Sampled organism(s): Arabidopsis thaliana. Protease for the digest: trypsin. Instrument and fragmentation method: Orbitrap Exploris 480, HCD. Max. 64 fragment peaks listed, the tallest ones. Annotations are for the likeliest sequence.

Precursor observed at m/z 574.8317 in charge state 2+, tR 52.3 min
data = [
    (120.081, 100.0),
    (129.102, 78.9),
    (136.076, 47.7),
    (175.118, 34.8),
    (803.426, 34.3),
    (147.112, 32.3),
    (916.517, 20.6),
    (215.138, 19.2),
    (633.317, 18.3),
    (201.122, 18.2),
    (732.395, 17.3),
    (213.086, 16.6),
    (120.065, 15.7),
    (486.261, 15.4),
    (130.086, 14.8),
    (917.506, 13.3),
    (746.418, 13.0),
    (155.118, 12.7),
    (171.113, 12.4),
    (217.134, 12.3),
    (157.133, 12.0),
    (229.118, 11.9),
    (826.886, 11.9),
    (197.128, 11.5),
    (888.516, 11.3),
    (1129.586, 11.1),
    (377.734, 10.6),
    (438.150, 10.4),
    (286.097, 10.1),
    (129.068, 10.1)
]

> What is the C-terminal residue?
The residue is threonine (T).

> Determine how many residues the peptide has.
The peptide is 10 residues long.

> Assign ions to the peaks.
120.065 y(1) +T; 486.261 b(4); 633.317 b(5) +F; 732.395 b(6) +V; 803.426 b(7) +A; 916.517 b(8) +L; 215.138 y(2)-H2O; 888.516 a(8); 120.081 imm(F)

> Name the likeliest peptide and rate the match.
KIDEFVALLT (prob. 0.99)

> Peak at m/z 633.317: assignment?
At m/z 633.317 the ion is b(5), which denotes the first 5 residues (KIDEF), charge 1+.

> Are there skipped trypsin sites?
1, on the C-terminal side of K1.